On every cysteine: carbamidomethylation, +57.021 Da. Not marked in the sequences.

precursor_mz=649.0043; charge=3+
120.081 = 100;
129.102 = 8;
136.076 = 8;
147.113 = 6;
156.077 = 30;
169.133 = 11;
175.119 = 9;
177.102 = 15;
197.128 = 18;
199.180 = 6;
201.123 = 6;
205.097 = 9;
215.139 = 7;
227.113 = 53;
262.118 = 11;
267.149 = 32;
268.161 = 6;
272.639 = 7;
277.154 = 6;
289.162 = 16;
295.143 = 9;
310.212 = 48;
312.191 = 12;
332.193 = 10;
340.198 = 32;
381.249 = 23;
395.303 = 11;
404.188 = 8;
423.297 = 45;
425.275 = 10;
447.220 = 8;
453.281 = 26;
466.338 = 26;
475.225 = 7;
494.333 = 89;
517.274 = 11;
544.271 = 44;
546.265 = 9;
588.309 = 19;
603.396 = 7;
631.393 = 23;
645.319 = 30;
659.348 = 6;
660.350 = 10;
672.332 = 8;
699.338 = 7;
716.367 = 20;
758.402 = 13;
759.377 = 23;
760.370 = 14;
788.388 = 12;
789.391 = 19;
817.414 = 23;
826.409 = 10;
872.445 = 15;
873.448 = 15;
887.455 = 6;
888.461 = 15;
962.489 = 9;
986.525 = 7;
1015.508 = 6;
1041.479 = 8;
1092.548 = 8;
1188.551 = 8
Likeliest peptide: ISATLEGSAANLTQAIDNR
Probability correct: 0.90
Modifications: none
Elemental formula: C80H137N25O31
Calculated monoisotopic mass: 1943.9912 Da
Precursor mass error: -0.1 ppm
Explained intensity: 11%
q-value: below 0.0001
Protein: Transmembrane protein (RL2654, Q1MFY1)
Order not fixed by the main ion series: I1-S2, A3-N11
Peak annotations: y7 (817.414); y6 (716.367); y5 (588.309); y2 (289.162); y4 (517.274); y1 (175.119); y3 (404.188); y6-NH3 (699.338); b2 (201.123); b11 (1015.508)
Likely co-fragmented peptide: FFNQDKGFGFITPDGGAK, charge 3, m/z 649.32; its peaks: y1 (147.113); b2 (295.143); y4 (332.193); y5 (447.220); y6 (544.271); y7 (645.319); y8 (758.402); y10 (962.489); b9 (1041.479); b10 (1188.551)

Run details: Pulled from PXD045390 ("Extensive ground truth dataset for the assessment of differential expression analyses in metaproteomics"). The proteins were cleaved with trypsin. Which instrument and fragmentation? Orbitrap Exploris 480 and HCD.